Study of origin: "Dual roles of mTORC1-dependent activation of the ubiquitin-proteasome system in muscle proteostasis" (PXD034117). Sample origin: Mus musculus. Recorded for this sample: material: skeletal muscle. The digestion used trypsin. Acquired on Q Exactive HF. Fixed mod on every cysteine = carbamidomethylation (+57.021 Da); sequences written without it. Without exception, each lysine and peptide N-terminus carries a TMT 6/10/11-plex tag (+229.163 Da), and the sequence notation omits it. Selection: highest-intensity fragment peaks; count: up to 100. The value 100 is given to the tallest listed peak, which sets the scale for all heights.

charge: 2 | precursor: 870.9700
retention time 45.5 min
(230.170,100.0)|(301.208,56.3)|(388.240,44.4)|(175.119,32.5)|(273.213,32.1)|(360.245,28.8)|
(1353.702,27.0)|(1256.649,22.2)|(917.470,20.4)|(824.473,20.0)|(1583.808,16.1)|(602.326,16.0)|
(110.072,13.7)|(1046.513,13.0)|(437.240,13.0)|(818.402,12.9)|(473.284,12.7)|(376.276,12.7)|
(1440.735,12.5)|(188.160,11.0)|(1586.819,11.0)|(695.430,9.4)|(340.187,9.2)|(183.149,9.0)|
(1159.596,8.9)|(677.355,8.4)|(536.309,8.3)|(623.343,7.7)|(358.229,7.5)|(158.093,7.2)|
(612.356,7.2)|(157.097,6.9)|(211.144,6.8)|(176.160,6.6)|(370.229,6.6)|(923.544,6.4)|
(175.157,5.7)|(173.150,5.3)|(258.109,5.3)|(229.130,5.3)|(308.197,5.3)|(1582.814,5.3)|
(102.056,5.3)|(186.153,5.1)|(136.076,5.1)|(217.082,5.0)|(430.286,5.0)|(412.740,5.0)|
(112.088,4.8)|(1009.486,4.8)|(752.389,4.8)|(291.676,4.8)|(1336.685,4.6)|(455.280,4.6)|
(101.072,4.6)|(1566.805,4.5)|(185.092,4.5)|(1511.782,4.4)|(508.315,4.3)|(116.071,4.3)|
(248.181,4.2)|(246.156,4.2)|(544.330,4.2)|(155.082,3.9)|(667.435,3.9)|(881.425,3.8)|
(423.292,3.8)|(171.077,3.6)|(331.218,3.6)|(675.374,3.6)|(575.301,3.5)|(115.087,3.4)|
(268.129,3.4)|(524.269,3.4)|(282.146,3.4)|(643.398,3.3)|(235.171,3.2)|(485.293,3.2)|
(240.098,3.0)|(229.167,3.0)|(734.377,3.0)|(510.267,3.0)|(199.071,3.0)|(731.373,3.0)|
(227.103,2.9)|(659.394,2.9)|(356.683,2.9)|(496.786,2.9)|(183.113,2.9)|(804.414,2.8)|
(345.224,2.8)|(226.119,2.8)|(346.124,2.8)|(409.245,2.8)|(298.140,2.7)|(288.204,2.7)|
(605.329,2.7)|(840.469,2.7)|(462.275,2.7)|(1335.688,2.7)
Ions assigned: {"175.12": "y1", "246.16": "y2", "345.22": "y3", "473.28": "y4", "602.33": "y5", "731.37": "y6", "818.40": "y7", "917.47": "y8", "1046.51": "y9", "1159.60": "y10", "1256.65": "y11", "1353.70": "y12", "677.36": "y12++", "1440.74": "y13", "301.21": "b1", "388.24": "b2", "485.29": "b3", "695.43": "b5", "824.47": "b6", "923.54": "b7", "158.09": "y1-NH3", "229.13": "y2-NH3", "1335.69": "y12-H2O", "1336.69": "y12-NH3", "370.23": "b2-H2O", "273.21": "a1", "360.25": "a2", "667.44": "a5", "157.10": "int(SP-CO)", "183.15": "int(PL-CO)", "185.09": "int(SP)", "199.07": "int(SE-H2O)", "211.14": "int(PL)", "217.08": "int(SE)", "240.10": "int(EQ-H2O)", "258.11": "int(EQ)", "282.15": "int(SPP)", "308.20": "int(PPL)", "340.19": "int(PLE)", "346.12": "int(SEE)", "437.24": "int(PPLE)", "536.31": "int(PPLEV)", "623.34": "int(PPLEVS)", "101.07": "Imm-Q", "102.06": "Imm-E", "112.09": "Imm-R-NH3", "230.17": "cleaved tag"}
Best hit: ASPPLEVSEEQVAR (prob. 0.99)
Modifications: only the fixed ones
Calculated mass: 1739.9257 Da
Intensity explained: 71%
Backbone bonds with an ion: 13 of 13
Species: Mus musculus
Residues the ladder does not order: none